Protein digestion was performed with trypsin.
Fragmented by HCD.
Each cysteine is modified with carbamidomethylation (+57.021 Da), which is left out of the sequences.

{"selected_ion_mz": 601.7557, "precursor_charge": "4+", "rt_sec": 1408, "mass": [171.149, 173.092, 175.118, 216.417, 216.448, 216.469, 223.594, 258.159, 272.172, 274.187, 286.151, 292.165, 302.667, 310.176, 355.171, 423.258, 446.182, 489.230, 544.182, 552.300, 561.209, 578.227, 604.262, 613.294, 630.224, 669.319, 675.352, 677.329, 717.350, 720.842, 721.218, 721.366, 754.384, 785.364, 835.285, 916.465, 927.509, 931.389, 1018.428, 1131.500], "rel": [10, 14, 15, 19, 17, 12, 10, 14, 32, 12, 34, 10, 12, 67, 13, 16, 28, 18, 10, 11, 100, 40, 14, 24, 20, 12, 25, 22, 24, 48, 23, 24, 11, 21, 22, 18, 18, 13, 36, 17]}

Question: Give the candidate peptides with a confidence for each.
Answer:
#1 RECDCNESQAREDAMEIYK, very strong

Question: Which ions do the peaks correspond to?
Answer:
  310.176 y2
  423.258 y3
  552.300 y4
  754.384 y6
  613.294 y10^2+
  677.329 y11^2+
  720.842 y12^2+
  785.364 y13^2+
  286.151 b2
  446.182 b3
  223.594 b3^2+
  561.209 b4
  835.285 b6
  292.165 y2-H2O
  544.182 b4-NH3
  258.159 a2

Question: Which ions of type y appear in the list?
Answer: y2, y3, y4, y6, y10, y11, y12 and y13.